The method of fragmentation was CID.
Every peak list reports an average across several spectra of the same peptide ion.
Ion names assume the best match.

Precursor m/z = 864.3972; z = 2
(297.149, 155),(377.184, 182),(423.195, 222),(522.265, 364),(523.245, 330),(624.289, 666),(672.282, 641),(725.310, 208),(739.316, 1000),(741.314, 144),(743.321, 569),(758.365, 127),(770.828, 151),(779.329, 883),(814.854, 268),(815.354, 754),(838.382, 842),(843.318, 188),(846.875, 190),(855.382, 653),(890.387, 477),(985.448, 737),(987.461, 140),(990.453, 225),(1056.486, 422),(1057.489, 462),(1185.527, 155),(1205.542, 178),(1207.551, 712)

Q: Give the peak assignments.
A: 523.245 is y5; 624.289 is y6 +T; 739.316 is y7 +D; 838.382 is y8 +V; 985.448 is y9 +F; 1056.486 is y10 +A; 1185.527 is y11 +E; 779.329 is y17²⁺; 814.854 is y18²⁺ +A; 672.282 is b9; 743.321 is b10 +A; 890.387 is b11 +F; 770.828 is y17-NH3²⁺; 297.149 is b4-H2O; 725.310 is b10-H2O; 855.382 is precursor-H2O²⁺; 1057.489 is y10 M+1

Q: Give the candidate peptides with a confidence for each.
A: VAGSGGGGEAFVDTFGDGK
P(correct): 0.99

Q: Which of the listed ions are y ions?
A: y5, y6, y7, y8, y9, y10, y11, y17 and y18.

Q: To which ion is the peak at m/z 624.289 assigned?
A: At m/z 624.289: y6, corresponding to the last 6 residues (TFGDGK), charge 1+.

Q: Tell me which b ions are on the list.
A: b9, b10 and b11.

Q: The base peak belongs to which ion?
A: For m/z 739.316, the assignment is y7: the last 7 residues (DTFGDGK), charge 1+.